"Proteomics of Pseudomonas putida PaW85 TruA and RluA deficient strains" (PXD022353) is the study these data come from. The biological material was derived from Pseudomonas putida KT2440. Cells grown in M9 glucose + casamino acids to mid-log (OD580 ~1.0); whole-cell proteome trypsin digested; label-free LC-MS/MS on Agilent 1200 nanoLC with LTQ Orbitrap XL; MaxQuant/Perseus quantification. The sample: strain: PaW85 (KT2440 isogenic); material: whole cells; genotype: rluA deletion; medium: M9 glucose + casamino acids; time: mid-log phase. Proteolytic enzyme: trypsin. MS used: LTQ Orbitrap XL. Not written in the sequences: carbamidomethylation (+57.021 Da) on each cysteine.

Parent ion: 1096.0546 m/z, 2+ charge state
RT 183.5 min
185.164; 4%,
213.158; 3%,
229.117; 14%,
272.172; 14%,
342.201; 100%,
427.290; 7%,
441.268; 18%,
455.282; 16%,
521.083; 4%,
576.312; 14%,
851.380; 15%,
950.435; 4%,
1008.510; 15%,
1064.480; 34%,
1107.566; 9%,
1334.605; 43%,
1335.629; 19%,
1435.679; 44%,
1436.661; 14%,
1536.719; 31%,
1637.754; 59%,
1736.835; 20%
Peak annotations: y5+ 576.312 | y7+ 851.380 | y8+ 950.435 | y9+ 1064.480 | y12+ 1334.605 | y13+ 1435.679 | y14+ 1536.719 | y15+ 1637.754 | y16+ 1736.835 | b2+ 229.117 | b3+ 342.201 | b4+ 455.282 | a4+ 427.290 | internal IV-CO 185.164 | internal IV 213.158 | internal DLIV 441.268
Possible identities:
  IDLIVTTTGNVNVCDANMLK, confident
Calculated monoisotopic mass: 2190.1024 Da
Matched intensity: 85%
Bonds covered: 11 of 19
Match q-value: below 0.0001